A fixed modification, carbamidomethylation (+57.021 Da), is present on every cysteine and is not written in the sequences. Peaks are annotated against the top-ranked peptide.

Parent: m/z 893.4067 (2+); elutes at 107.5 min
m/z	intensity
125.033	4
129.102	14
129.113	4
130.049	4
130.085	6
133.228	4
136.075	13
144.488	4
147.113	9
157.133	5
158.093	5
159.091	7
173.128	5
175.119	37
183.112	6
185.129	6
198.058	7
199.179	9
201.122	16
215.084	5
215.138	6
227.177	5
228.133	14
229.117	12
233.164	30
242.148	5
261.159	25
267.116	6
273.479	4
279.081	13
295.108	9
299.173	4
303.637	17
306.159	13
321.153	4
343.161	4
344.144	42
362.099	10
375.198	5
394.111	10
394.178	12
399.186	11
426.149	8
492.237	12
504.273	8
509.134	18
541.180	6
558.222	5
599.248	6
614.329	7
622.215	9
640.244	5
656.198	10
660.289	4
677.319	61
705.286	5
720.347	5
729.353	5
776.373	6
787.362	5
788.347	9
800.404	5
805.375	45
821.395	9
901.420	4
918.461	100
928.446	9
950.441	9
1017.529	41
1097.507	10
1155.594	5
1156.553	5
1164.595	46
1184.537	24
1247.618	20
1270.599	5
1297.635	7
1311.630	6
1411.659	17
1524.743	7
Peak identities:
  129.11 Imm-R
  158.09 y1-NH3
  159.09 Imm-W
  175.12 y1
  201.12 a2
  229.12 b2
  242.15 int LQ
  267.12 int M(ox)F-CO
  279.08 int MM(ox)
  295.11 int M(ox)F
  306.16 y2
  344.14 b3
  362.10 int DDM
  394.11 int DMM(ox)
  394.18 int M(ox)FV
  426.15 int MM(ox)F
  492.24 y3
  509.13 int DDMM(ox)
  541.18 int DMM(ox)F
  558.22 b5-CH4SO
  622.22 b5
  660.29 y5-NH3
  677.32 y5
  705.29 b6-CH4SO
  788.35 y6-NH3
  805.38 y6
  918.46 y7
  1017.53 y8
  1164.60 y9
  1311.63 y10
Possible peptides:
- IDDMM(ox)FVLQGQWMR (0.98)
Chemical formula: C78H120N20O22S3 | Cleavages seen: 11 of 13 | Species: Homo sapiens | Precursor neutral mass: 1784.799 Da | Order not fixed by the main ion series: I1-D2, G10-Q11
Further peaks fit a co-eluting peptide: LLNNGDKWEAEIAANIQADYLYR [z=3] - b2 227.18, y4 614.33, y5 729.35, y7 928.45, b11 1270.60

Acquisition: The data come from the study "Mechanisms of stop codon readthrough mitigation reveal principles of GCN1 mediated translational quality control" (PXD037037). The study covers Caenorhabditis elegans and Homo sapiens. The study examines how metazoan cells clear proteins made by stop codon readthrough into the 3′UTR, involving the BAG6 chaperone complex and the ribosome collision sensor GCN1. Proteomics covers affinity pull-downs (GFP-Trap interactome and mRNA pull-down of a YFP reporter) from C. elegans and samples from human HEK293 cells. enzyme=trypsin. Tandem mass spectra were obtained on Q Exactive HF by means of HCD fragmentation.